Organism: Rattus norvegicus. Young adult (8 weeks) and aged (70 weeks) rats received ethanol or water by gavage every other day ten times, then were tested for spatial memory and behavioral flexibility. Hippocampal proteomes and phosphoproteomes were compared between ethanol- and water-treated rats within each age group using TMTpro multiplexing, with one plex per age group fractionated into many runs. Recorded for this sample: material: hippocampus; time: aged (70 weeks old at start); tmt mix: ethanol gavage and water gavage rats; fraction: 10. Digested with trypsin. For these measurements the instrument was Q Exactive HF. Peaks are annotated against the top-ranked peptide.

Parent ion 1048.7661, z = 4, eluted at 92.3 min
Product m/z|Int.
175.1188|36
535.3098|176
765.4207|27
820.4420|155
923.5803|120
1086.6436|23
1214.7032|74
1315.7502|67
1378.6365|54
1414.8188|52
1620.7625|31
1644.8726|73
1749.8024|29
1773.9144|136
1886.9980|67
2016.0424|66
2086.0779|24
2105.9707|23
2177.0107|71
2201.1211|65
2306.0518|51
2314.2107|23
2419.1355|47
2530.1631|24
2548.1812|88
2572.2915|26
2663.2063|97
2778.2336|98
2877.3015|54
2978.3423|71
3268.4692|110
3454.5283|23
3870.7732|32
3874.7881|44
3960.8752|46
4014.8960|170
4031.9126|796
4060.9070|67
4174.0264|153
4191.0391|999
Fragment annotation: 175.1188 -> y1 +R; 535.3098 -> y4 +GFR; 820.4420 -> y7 +IGD; 1378.6365 -> y12; 1620.7625 -> y14 +IE; 1749.8024 -> y15 +E; 2105.9707 -> y18 +NIE; 2177.0107 -> y19 +A; 2306.0518 -> y20 +E; 2419.1355 -> y21 +I; 2548.1812 -> y22 +E; 2663.2063 -> y23 +D; 2778.2336 -> y24 +D; 2877.3015 -> y25 +V; 2978.3423 -> y26 +T; 923.5803 -> b3 +[TMTpro]-K[TMTpro]AD; 1086.6436 -> b4 +Y; 1214.7032 -> b5 +Q; 1315.7502 -> b6 +T; 1414.8188 -> b7 +V; 765.4207 -> b8++ +D; 1644.8726 -> b9 +D; 1773.9144 -> b10 +E; 1886.9980 -> b11 +I; 2016.0424 -> b12 +E; 2201.1211 -> b14 +AN; 2314.2107 -> b15 +I; 2572.2915 -> b17 +EE; 2530.1631 -> y22-H2O
Proposed sequence: [TMTpro]-K[TMTpro]ADYQTVDDEIEANIEEIEANEEDIGDGFRR [0.99]
Formula: C166[13C]14H281N43[15N]4O67; Calculated monoisotopic mass: 4191.0377 Da; Explained intensity: 44%; Backbone bonds with an ion: 19 of 30; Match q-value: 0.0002; Taxon: Rattus norvegicus; Order not shown by the fragments: K1-D3, I18-E19, A20-D24, I25-D27, G28-R30